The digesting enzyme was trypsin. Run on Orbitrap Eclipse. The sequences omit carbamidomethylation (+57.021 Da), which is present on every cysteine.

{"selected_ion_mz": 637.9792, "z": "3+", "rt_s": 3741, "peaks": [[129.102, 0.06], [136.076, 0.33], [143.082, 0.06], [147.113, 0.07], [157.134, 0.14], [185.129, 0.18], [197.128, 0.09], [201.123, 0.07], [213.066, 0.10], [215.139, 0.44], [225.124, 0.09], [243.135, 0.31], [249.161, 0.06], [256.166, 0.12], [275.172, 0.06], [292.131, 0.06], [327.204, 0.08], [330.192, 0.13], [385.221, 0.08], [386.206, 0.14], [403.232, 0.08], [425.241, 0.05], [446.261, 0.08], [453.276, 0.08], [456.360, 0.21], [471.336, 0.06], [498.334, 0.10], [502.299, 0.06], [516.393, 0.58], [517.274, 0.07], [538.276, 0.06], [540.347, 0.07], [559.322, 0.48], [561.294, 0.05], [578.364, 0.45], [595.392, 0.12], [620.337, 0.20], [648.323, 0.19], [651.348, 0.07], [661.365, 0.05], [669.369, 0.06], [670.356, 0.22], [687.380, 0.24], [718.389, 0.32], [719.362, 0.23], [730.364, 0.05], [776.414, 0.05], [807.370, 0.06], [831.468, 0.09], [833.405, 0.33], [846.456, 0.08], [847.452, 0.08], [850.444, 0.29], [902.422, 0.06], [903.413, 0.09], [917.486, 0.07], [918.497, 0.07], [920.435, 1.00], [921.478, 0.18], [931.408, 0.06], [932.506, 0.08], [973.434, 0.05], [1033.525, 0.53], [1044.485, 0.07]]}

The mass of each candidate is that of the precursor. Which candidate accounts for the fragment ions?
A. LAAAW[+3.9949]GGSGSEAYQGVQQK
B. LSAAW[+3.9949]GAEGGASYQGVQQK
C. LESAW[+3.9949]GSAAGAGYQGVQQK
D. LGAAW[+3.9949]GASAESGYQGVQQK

It's A: LAAAW[+3.9949]GGSGSEAYQGVQQK. Matched ions (b and y): 12 for A, 8 for B, 8 for C and 7 for D.

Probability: 85%
Fragment ions: 129.102 = y1-H2O | 136.076 = Imm-Y | 147.113 = y1 | 157.134 = a2 | 185.129 = b2 | 256.166 = b3 | 275.172 = y2 | 327.204 = b4 | 385.221 = y3-H2O | 386.206 = y3-NH3 | 403.232 = y3 | 502.299 = y4 | 517.274 = b5 | 559.322 = y5 | 670.356 = y6-NH3 | 687.380 = y6 | 850.444 = y7 | 921.478 = y8 | 973.434 = b11-H2O | 1044.485 = b12-H2O